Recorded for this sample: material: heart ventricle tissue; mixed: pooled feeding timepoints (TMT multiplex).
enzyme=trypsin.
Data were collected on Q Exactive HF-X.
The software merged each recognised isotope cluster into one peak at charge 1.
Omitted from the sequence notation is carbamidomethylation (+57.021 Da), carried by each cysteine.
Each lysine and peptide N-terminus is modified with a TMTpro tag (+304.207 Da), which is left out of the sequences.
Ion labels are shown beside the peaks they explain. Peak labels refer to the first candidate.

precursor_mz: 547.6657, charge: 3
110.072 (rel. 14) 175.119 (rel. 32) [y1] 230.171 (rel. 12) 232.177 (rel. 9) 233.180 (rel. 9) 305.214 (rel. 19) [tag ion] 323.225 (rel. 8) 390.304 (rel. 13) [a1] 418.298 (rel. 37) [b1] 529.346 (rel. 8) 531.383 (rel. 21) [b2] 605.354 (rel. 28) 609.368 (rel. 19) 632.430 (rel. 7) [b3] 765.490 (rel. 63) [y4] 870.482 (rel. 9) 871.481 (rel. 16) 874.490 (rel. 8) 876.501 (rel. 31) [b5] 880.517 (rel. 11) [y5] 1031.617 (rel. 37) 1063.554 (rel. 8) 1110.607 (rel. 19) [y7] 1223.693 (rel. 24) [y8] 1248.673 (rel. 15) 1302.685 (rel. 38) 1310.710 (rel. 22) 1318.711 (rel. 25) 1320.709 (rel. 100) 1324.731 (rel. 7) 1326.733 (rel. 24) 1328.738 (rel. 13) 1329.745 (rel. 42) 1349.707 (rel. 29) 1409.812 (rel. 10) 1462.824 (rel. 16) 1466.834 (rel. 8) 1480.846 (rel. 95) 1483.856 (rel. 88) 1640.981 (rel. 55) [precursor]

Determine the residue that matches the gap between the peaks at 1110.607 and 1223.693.
Taking the difference yields 113.086, in agreement with leucine or isoleucine (L/I), residue mass 113.084.

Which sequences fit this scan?
- LITEDASKR 0.99